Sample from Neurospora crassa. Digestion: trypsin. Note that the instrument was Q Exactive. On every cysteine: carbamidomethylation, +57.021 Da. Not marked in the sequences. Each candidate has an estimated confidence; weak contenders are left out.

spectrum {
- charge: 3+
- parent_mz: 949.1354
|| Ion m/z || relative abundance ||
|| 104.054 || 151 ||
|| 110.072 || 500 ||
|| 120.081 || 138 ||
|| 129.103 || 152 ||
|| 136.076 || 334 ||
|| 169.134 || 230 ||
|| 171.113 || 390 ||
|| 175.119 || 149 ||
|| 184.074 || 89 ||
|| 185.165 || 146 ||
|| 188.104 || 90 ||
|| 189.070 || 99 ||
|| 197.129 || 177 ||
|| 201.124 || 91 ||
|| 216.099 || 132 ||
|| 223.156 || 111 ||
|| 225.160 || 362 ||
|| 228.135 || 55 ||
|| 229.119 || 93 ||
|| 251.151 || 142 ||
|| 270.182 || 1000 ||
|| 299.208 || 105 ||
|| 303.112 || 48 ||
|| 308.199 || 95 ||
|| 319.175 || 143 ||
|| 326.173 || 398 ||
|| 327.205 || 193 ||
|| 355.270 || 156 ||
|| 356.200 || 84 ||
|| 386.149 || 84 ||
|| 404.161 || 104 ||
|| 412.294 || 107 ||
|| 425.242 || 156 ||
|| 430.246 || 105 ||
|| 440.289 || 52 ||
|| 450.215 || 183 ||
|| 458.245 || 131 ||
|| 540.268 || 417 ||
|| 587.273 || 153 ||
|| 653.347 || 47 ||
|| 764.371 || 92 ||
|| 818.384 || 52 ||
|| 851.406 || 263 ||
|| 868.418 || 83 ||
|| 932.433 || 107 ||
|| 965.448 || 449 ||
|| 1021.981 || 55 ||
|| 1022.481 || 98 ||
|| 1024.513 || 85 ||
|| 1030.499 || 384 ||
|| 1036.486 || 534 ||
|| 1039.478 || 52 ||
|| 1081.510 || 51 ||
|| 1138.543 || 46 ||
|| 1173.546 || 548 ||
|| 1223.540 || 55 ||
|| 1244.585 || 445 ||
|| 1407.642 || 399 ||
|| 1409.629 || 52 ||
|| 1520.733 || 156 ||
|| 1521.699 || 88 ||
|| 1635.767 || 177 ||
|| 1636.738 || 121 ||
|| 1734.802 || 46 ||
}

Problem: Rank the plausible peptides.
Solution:
1. LGVIGMNTPVEVDIYAHANSTNVMGSR [99%]

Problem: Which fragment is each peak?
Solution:
- 175.119: y1+
- 319.175: y3+
- 450.215: y4+
- 764.371: y7+
- 851.406: y8+
- 965.448: y9+
- 1036.486: y10+
- 1173.546: y11+
- 587.273: y11++
- 1244.585: y12+
- 1407.642: y13+
- 1520.733: y14+
- 1635.767: y15+
- 818.384: y15++
- 932.433: y17++
- 1030.499: y19++
- 171.113: b2+
- 270.182: b3+
- 440.289: b5+
- 1021.981: y19-NH3++
- 412.294: a5+
- 169.134: internal-PV-CO
- 188.104: internal-NT-CO
- 189.070: internal-GM
- 197.129: internal-PV
- 201.124: internal-VE-CO
- 216.099: internal-NT
- 229.119: internal-VE
- 303.112: internal-GMN
- 326.173: internal-PVE
- 327.205: internal-GVIG
- 404.161: internal-GMNT
- 425.242: internal-PVEV
- 540.268: internal-PVEVD
- 104.054: imm. M
- 110.072: imm. H
- 136.076: imm. Y
- 1022.481: y19-NH3++ isotope

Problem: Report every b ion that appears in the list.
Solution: b2, b3 and b5.

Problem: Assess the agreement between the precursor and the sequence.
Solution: Calculated m/z 949.1372 implies an error of -1.9 ppm.

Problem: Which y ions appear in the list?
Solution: y1, y3, y4, y7, y8, y9, y10, y11, y12, y13, y14, y15, y17 and y19.

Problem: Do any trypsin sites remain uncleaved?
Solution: The peptide contains none.